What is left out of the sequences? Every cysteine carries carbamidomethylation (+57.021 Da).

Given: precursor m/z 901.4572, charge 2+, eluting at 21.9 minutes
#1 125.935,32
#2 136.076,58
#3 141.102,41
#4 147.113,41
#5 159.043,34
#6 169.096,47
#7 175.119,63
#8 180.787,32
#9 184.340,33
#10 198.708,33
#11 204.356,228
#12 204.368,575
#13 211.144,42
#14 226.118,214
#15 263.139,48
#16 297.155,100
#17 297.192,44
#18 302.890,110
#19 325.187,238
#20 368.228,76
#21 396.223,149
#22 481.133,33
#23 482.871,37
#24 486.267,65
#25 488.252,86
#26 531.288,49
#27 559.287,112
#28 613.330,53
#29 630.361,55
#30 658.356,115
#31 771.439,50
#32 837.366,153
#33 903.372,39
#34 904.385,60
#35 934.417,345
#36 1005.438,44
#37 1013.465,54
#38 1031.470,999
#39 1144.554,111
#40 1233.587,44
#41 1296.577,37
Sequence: APQVYVLPPP(ox)AEEM(ox)TK
Est. probability: 0.65
Alternatives: other 0.35
Ions assigned:
  1031.470 y9
  934.417 y8
  325.187 internal PQV
  226.118 internal PQ
  837.366 y7
  396.223 b4
  658.356 b6
  559.287 b5
  1144.554 y10
  297.155 b3
  488.252 internal PQVY
  368.228 a4
  136.076 imm. Y
  630.361 a6
  1013.465 y9-H2O
  771.439 b7
  531.288 a5
  263.139 internal VY
  169.096 b2
  211.144 internal LP
  141.102 a2
  147.113 y1

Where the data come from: Sample organism: Mus musculus. The peptides come from proteins digested with trypsin. Mass spectrometer Q Exactive, fragmentation HCD.